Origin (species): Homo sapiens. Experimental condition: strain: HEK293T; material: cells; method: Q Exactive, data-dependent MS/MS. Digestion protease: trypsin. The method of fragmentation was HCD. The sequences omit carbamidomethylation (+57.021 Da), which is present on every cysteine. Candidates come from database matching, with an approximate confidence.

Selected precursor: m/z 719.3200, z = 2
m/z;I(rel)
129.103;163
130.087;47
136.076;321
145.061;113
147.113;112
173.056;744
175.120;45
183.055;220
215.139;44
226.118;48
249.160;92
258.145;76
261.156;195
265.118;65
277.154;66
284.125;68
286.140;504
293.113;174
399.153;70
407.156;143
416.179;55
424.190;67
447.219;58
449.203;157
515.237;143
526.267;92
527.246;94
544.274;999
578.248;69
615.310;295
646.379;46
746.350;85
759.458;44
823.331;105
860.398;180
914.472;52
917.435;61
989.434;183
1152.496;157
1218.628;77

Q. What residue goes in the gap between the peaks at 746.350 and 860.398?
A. The gap is 114.048, which matches asparagine (N), residue mass 114.043.

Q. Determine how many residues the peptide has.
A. Peptide length = 12 residues.

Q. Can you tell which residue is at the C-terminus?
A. Lysine [K].

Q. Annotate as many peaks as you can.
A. y1-H2O+ at 129.103 | y1-NH3+ at 130.087 | imm. Y at 136.076 | a1+ at 145.061 | y1+ at 147.113 | b1+ at 173.056 | int(APG) at 226.118 | int(IY-CO) at 249.160 | a2+ at 258.145 | y2+ at 261.156 | int(YE-CO) at 265.118 | int(IY) at 277.154 | int(PGE) at 284.125 | b2+ at 286.140 | int(YE) at 293.113 | int(YEN) at 407.156 | y4+ at 447.219 | b3+ at 449.203 | y5-H2O+ at 526.267 | y5-NH3+ at 527.246 | y5+ at 544.274 | b4+ at 578.248 | y6+ at 615.310 | y7+ at 746.350 | b6+ at 823.331 | y8+ at 860.398 | y9+ at 989.434 | y10+ at 1152.496

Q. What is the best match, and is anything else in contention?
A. {"(+43.01)-EIYENMAPGENK": "confident, 99%"}

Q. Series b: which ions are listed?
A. b1, b2, b3, b4 and b6.